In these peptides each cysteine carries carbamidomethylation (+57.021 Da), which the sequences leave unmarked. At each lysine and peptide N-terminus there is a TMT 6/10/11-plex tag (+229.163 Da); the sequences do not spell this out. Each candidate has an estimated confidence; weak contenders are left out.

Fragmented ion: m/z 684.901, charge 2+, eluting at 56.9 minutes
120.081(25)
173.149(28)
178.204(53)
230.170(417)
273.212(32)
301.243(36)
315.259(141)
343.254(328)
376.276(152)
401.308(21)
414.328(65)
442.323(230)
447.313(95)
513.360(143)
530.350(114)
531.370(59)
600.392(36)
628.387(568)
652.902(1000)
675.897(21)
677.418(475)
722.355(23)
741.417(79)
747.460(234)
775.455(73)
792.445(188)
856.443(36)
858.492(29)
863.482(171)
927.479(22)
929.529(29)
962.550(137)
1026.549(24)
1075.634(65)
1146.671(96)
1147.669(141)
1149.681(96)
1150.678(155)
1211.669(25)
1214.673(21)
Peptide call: LVADFM(ox)AK
Conf.: very strong, 99%
Mods: oxidation on M6
Elemental formula: C57[13C]8H107N11[15N]2O16S
Species: Mus musculus
Peak labels: 376.276 -> y1 | 447.313 -> y2 | 741.417 -> y4 | 856.443 -> y5 | 927.479 -> y6 | 1026.549 -> y7 | 343.254 -> b1 | 442.323 -> b2 | 513.360 -> b3 | 628.387 -> b4 | 775.455 -> b5 | 530.350 -> y3-CH4SO | 677.418 -> y4-CH4SO | 792.445 -> y5-CH4SO | 863.482 -> y6-CH4SO | 962.550 -> y7-CH4SO | 858.492 -> b6-CH4SO | 929.529 -> b7-CH4SO | 315.259 -> a1 | 414.328 -> a2 | 600.392 -> a4 | 747.460 -> a5 | 652.902 -> p-CH4SO^2+ | 675.897 -> p-H2O^2+ | 120.081 -> immonium F | 230.170 -> cleaved tag

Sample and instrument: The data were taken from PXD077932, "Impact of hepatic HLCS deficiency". organism=Mus musculus. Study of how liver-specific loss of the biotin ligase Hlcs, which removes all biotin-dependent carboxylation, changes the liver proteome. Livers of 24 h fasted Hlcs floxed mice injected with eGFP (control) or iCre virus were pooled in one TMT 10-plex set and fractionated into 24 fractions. Sample conditions: run type: fraction series; material: liver; genotype: Hlcs floxed; time: 24 h fasted; tmt mix: eGFP-injected control and iCre-injected Hlcs liver knockout; fraction: 10. For digestion, trypsin was used. For these measurements the instrument was Orbitrap Fusion Lumos and fragmentation was done by HCD.